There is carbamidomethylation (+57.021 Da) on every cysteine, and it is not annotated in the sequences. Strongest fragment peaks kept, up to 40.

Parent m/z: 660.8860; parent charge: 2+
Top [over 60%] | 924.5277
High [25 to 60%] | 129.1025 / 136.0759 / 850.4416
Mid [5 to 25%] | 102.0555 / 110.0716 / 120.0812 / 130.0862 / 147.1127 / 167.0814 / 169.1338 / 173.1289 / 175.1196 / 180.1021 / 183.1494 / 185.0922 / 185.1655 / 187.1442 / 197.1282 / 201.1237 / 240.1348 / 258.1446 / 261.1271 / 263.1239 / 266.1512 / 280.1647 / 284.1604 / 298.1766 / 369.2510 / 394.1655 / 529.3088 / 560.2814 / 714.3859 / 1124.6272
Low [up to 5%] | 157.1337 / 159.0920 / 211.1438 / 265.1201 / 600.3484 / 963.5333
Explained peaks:
y1 +R: 175.1196
y5: 529.3088
y6 +A: 600.3484
y7 +N: 714.3859
y9 +PI: 924.5277
y11 +SL: 1124.6272
b2 +VP: 197.1282
b3 +S: 284.1604
b3-H2O: 266.1512
a2: 169.1338
internal LSG-H2O: 240.1348
internal LSG: 258.1446
internal PSL-H2O: 280.1647
internal PSL: 298.1766
First choice: VPSLPINAPLSGR [0.99]
Modified residues: none; Calculated monoisotopic mass: 1319.7561 Da; Bond coverage: 7 of 12; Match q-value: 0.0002; Species: Trypanosoma brucei; Residues whose order the peaks leave open: V1-P2, P5-I6, P9-G12

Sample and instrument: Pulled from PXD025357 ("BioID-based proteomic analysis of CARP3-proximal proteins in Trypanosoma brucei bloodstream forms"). Taxon: Trypanosoma brucei. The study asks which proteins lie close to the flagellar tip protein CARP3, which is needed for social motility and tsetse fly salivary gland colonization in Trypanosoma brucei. Sample conditions: material: cells; time: bloodstream form. The protein sample was treated with trypsin for digestion. The instrument used was Q Exactive. Charge deconvolution was applied to those fragments whose charge was readable.